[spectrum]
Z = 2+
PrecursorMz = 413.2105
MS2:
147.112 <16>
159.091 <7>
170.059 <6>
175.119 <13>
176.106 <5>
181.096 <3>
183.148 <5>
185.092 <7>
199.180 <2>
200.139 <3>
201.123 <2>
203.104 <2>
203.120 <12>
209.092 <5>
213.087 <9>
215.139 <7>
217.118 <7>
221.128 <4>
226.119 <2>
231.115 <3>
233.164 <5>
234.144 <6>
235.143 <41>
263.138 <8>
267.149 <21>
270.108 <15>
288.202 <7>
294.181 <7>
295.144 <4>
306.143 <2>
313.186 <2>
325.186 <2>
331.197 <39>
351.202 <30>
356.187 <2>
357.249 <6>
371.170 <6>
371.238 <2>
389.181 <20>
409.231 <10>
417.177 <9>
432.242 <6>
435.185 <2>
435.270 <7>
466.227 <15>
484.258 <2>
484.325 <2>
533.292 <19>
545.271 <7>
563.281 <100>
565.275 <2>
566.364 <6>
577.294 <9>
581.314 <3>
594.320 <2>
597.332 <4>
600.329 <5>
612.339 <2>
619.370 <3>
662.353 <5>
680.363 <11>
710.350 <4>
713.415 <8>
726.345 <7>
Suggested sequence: VYPDGFK, probability 0.99
Modified residues: none; Matched intensity: 43%; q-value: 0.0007; Termini: one end was not made by the enzyme
Identified fragments: y1 147.112; y2 294.181; y3 351.202; y4 466.227; y5 563.281; y6 726.345; b2 263.138; y5-H2O 545.271; a2 235.143; int PDG 270.108; int PDGF 417.177

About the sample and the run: The sample was sourced from Homo sapiens. Doxycycline-induced IRE1-FLAG pulldown with anti-FLAG on streptavidin beads, on-bead trypsin digestion, Q Exactive Orbitrap LC-MS, label-free quantification. Conditions of this sample: strain: LS174T; material: colon epithelial cell line. enzyme=trypsin. Acquisition instrument: Q Exactive. Note that fragments of known charge are reported as if singly charged.